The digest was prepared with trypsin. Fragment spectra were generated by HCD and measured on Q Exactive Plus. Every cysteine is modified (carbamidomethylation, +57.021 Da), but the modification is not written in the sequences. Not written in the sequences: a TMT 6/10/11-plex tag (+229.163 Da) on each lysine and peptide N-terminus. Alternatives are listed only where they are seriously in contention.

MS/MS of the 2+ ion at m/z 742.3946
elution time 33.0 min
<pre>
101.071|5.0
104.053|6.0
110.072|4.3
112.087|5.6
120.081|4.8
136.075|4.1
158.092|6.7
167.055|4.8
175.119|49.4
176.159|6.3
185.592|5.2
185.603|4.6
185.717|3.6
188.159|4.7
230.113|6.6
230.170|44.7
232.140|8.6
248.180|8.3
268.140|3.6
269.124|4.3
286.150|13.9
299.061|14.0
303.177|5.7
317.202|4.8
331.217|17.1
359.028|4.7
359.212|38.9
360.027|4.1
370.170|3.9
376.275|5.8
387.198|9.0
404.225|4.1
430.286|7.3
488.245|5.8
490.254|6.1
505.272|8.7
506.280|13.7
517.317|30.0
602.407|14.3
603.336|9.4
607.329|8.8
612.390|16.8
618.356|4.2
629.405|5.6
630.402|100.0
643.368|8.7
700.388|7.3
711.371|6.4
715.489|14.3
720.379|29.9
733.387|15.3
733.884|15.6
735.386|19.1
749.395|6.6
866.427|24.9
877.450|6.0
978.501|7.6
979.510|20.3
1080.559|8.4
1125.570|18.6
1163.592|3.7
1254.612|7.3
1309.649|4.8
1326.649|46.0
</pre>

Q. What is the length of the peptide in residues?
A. It has 10 residues.

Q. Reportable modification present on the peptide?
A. No modifications to list.

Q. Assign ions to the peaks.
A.
175.12	y1+ +R
303.18	y2+ +Q
404.23	y3+ +T
505.27	y4+ +T
618.36	y5+ +I
749.40	y6+ +M
877.45	y7+ +Q
978.50	y8+ +T
1125.57	y9+ +F
359.21	b1+ +E
506.28	b2+ +F
607.33	b3+ +T
735.39	b4+ +Q
866.43	b5+ +M
979.51	b6+ +I
1080.56	b7+ +T
158.09	y1-NH3+
286.15	y2-NH3+
387.20	y3-NH3+
488.25	y4-NH3+
1163.59	b8-H2O+
331.22	a1+
733.39	precursor-H2O++
733.88	precursor-NH3++
230.11	int. TQ
101.07	Q immonium
104.05	M immonium
112.09	R-NH3 immonium
120.08	F immonium
230.17	intact tag

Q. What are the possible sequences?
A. EFTQMITTQR
Conf.: 99%

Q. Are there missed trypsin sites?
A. No site was missed.